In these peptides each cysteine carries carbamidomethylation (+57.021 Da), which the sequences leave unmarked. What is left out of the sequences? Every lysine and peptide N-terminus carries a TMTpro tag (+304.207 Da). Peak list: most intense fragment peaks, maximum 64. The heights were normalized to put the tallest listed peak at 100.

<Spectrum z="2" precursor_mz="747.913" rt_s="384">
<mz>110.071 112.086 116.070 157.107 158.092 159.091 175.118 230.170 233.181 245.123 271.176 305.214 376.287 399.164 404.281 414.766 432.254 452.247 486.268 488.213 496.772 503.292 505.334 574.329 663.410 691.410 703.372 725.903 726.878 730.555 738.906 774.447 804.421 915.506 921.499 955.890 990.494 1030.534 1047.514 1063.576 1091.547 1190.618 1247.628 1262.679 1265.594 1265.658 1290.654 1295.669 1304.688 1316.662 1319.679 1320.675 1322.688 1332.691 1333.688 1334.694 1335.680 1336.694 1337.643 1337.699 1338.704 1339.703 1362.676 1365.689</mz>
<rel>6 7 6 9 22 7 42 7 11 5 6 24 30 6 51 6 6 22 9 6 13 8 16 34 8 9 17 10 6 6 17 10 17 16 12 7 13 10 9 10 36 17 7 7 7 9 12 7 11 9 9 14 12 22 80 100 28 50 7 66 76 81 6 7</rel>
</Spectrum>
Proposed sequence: VTWTEAAGSIR (high, 99%)
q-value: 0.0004; Precursor neutral mass: 1493.811 Da; Order taken from the database: G8-I10
Assigned peaks:
175.118,y1
432.254,y4
503.292,y5
574.329,y6
703.372,y7
804.421,y8
990.494,y9
1091.547,y10
404.281,b1
505.334,b2
691.410,b3
921.499,b5
1063.576,b7
157.107,y1-H2O
158.092,y1-NH3
271.176,y2-NH3
486.268,y5-NH3
774.447,b4-H2O
376.287,a1
663.410,a3
738.906,prec-H2O++
488.213,internal-WTEA
112.086,immonium R-NH3
159.091,immonium W
305.214,intact tag

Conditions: The sample was sourced from Homo sapiens. Recorded for this sample: run type: fraction series; material: spinal cord tissue; extract: high-pH reversed-phase peptide fraction; fraction: 86. The sample was digested using trypsin. Recorded with HCD fragmentation (instrument: Orbitrap Astral).